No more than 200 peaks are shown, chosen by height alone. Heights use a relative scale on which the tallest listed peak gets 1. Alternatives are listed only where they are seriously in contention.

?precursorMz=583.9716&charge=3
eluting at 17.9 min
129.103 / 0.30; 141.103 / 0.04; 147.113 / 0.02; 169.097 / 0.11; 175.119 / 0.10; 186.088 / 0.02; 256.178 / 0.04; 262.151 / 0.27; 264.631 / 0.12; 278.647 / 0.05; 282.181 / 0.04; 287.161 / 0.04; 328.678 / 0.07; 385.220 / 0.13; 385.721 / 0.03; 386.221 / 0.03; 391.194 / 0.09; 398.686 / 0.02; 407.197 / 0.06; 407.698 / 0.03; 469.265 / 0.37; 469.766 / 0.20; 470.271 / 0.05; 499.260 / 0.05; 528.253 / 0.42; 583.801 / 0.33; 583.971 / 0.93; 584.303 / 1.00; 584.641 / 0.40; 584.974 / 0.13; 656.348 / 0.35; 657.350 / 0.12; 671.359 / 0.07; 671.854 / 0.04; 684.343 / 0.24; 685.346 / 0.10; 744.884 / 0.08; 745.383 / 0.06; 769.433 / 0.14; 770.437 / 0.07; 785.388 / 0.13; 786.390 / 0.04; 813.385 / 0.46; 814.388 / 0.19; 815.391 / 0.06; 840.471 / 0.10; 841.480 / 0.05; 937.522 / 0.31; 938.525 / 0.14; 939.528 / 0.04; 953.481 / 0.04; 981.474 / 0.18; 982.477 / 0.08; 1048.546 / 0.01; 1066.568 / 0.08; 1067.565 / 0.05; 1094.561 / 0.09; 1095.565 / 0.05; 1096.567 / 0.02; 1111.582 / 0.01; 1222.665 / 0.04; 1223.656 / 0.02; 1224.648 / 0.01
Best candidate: RVENGQEPAIKHESR
Confidence: very high, 99%
Mods: none
Calculated mass: 1748.8918 Da
Error: +0.7 ppm
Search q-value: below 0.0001
Order not shown by the fragments: R1-V2
Peak labels: 175.12 [y1 +R]; 262.15 [y2 +S]; 391.19 [y3 +E]; 528.25 [y4 +H]; 264.63 [y4(2+)]; 656.35 [y5 +K]; 328.68 [y5(2+)]; 769.43 [y6 +I]; 840.47 [y7 +A]; 937.52 [y8 +P]; 469.27 [y8(2+)]; 1066.57 [y9 +E]; 256.18 [b2 +RV]; 385.22 [b3 +E]; 499.26 [b4 +N]; 278.65 [b5(2+) +G]; 684.34 [b6 +Q]; 813.39 [b7 +E]; 407.20 [b7(2+)]; 981.47 [b9 +PA]; 1094.56 [b10 +I]; 1222.67 [b11 +K]; 744.88 [b13(2+) +HE]; 398.69 [b7-17(2+)]; 671.36 [b12-18(2+)]; 785.39 [a7]; 953.48 [a9]; 583.97 [parent(3+)]; 141.10 [int. PA-28]; 169.10 [int. PA]; 186.09 [int. GQ]; 282.18 [int. PAI]; 386.22 [b3 13C]; 407.70 [b7(2+) 13C]; 469.77 [y8(2+) 13C]; 470.27 [y8(2+) 13C2]; 584.30 [parent(3+) 13C]; 584.64 [parent(3+) 13C2]; 584.97 [parent(3+) 13C3]; 657.35 [y5 13C]; 685.35 [b6 13C]; 745.38 [b13(2+) 13C]; 770.44 [y6 13C]; 786.39 [a7 13C]; 814.39 [b7 13C]; 815.39 [b7 13C2]; 841.48 [y7 13C]; 938.53 [y8 13C]; 939.53 [y8 13C2]; 982.48 [b9 13C]; 1067.57 [y9 13C]; 1095.57 [b10 13C]; 1096.57 [b10 13C2]

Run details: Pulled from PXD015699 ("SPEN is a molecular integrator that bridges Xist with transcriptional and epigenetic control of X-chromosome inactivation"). Sample organism: Mus musculus. Sample details: material: nuclear extract; extract: GFP-trap immunoprecipitate. enzyme=trypsin. Note that the data were acquired on Q Exactive HF-X with HCD fragmentation.